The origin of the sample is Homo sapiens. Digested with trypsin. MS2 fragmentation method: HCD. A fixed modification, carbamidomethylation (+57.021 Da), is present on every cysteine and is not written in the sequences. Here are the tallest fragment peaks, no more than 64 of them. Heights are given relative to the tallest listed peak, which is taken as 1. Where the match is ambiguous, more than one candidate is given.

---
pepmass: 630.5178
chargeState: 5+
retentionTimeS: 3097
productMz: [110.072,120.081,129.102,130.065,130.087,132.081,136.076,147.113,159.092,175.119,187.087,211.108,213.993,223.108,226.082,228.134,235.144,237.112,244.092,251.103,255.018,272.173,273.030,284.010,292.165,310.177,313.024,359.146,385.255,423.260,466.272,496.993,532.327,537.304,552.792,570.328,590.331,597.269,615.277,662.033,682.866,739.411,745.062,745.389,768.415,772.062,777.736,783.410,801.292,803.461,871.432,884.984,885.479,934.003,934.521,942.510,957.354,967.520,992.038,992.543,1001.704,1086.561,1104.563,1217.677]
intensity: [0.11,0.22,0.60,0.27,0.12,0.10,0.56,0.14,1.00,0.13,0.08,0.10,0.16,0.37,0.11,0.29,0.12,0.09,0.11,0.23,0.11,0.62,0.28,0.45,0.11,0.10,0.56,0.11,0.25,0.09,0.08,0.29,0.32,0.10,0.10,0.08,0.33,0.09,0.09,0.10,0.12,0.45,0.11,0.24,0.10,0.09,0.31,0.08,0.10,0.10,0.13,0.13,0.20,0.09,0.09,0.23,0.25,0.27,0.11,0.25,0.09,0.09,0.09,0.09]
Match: VQNEGSWNSYVDYKIFLHTNSKAFTAK isolated at M+1 - 90%
Elemental formula: C144H211N37O43 | Calculated mass: 3146.5461 Da | Share of listed intensity explained: 55% | Cleavages seen: 15 of 26 | Organism: Homo sapiens | Residues whose order the peaks leave open: V1-Q2, N3-S6, W7-N8, S9-Y10, T19-K22, F24-A26
Ions assigned: 159.092 (imm W), 129.102 (y1-H2O+), 136.076 (imm Y), 739.411 (y13++), 223.108 (int. SY-CO), 590.331 (y15+++), 228.134 (b2+), 967.520 (y9+), 992.543 (y17++ M+1), 942.510 (y16++), 251.103 (int. SY), 120.081 (imm F), 885.479 (y15++ M+1), 147.113 (y1+), 884.984 (y15++), 682.866 (y12++), 130.087 (y1-NH3+), 226.082 (int. NE-H2O), 244.092 (int. NE), 745.062 (y19+++), 992.038 (y17++), 110.072 (imm H), 292.165 (int. YK), 552.792 (y10++), 211.108 (b2-NH3+), 537.304 (y5+), 803.461 (y14++), 934.003 (y16-NH3++), 1217.677 (y11+), 597.269 (b6-H2O+), 1086.561 (y10-H2O+), 615.277 (b6+), 466.272 (y4+)